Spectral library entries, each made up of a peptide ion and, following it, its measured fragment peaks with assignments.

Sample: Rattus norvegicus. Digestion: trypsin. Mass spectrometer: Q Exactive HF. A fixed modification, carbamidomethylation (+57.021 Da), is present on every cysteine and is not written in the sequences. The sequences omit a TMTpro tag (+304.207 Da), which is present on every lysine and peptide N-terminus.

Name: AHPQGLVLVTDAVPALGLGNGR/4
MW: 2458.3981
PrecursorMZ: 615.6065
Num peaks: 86
110.071 2 immonium H
120.081 2
136.076 1
141.102 12 internal PA-CO
143.118 1
167.082 1
169.097 16 internal PA
169.133 2
175.119 2 y1
183.113 2
185.092 1
185.165 1 internal LV-CO
187.071 1 internal DA
213.160 2 internal LV
217.082 4 internal TD
226.119 1 internal PQ
266.186 2
282.181 4 internal PAL
283.140 1 internal PQG
288.119 2 internal TDA
298.140 1
305.215 1 cleaved tag
309.157 1
327.167 1
339.203 3 internal AVPA
348.257 1 a1
371.156 2
376.251 3 b1
386.181 2 y4-NH3
396.224 2 internal PQGL
403.205 7 y4
404.283 2
424.292 1
440.770 10
447.289 1
451.320 3
452.286 1 internal PALGL
454.266 1
485.315 2 a2
495.293 3 internal PQGLV
513.310 17 b2
516.289 5 y5
517.367 2
522.357 1
556.285 1 y6-NH3
573.310 27 y6
608.377 1 internal PQGLVL
630.451 2
650.417 2
669.367 1 y7-NH3
673.383 1
686.395 22 y7
700.476 1
710.427 1 a4
722.455 2
738.422 8 b4
755.447 1
757.431 17 y8
761.483 1
771.512 1
789.523 1
795.443 15 b5
836.473 1
837.458 4 y9-NH3
854.484 100 y9
908.527 44 b6
923.523 2
953.554 2 y10
979.601 12 a7
1007.596 90 b7
1069.592 1
1073.602 4
1092.685 6 a8
1120.680 89 b8
1132.672 1
1191.755 3 a9
1219.748 28 b9
1279.697 1
1302.785 14 b10-H2O
1320.798 4 b10
1321.799 5 b10 M+1
1417.814 9 b11-H2O
1435.823 42 b11
1486.830 2
1488.847 1 b12-H2O
1506.860 10 b12
Chance of being right: 0.99

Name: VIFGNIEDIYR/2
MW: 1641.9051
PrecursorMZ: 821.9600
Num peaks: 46
120.081 1 immonium F
136.076 2 immonium Y
158.092 1 y1-NH3
175.119 10 y1
230.170 3
233.180 1
305.214 4 cleaved tag
321.156 4 y2-NH3
338.182 2 y2
358.161 1 internal IED
376.288 7 a1
404.283 16 b1
432.224 1 internal IFGN
451.266 21 y3
517.367 8 b2
549.267 1 y4-NH3
566.293 7 y4
664.436 4 b3
676.294 1
695.335 1 y5
721.457 2 b4
789.379 1
808.421 2 y6
835.500 9 b5
905.435 2 y7-NH3
922.461 1 y7
948.584 2 b6
979.485 6 y8
1031.518 1
1037.535 2
1077.626 2 b7
1126.553 12 y9
1192.654 10 b8
1239.638 20 y10
1305.741 2 b9
1338.707 4
1395.729 1
1410.740 3
1413.750 5
1464.752 5
1468.766 12
1481.775 55
1486.791 100
1511.777 10
1625.889 1
1642.912 73 prec
Chance of being right: 0.99